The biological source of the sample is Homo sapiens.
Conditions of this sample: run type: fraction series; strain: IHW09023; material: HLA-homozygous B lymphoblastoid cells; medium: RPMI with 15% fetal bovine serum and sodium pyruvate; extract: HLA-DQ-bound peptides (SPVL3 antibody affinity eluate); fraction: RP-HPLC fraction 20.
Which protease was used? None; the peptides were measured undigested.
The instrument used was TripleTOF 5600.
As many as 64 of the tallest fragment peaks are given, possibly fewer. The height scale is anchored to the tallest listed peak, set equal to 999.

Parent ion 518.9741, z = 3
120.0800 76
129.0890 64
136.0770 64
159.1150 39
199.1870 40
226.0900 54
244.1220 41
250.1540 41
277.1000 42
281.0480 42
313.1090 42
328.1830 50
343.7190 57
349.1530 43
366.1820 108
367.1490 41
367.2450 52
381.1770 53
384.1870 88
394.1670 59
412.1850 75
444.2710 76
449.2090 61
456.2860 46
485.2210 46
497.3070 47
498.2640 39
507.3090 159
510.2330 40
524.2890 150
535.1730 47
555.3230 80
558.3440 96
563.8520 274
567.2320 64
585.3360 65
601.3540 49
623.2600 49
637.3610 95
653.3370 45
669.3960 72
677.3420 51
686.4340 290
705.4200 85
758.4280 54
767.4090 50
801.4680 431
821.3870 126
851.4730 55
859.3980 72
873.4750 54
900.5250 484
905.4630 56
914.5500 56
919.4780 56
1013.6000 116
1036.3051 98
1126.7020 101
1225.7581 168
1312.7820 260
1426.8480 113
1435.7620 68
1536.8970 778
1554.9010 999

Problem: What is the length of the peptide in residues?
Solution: 14 residues.

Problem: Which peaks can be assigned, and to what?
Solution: b3-NH3 (313.1090); y6²⁺ (343.7190); b4-NH3 (412.1850); y9²⁺ (507.3090); b5-H2O (524.2890); y5 (558.3440); y10²⁺ (563.8520); b6-H2O (637.3610); y6-NH3 (669.3960); y6 (686.4340); y13-NH3²⁺ (705.4200); y7 (801.4680); b8-H2O (851.4730); y8 (900.5250); y9 (1013.6000); y10 (1126.7020); y11 (1225.7581); y12 (1312.7820); y13 (1426.8480); parent (1554.9010)

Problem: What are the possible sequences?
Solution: QNSVIIVDKNGRLV (very high)

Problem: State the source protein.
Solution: Transferrin receptor protein 1 (TFRC, P02786), residues 197 to 210.

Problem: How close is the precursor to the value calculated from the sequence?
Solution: Computed m/z 518.9703, giving +7.4 ppm error.

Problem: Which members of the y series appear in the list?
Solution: y5, y6, y7, y8, y9, y10, y11, y12 and y13.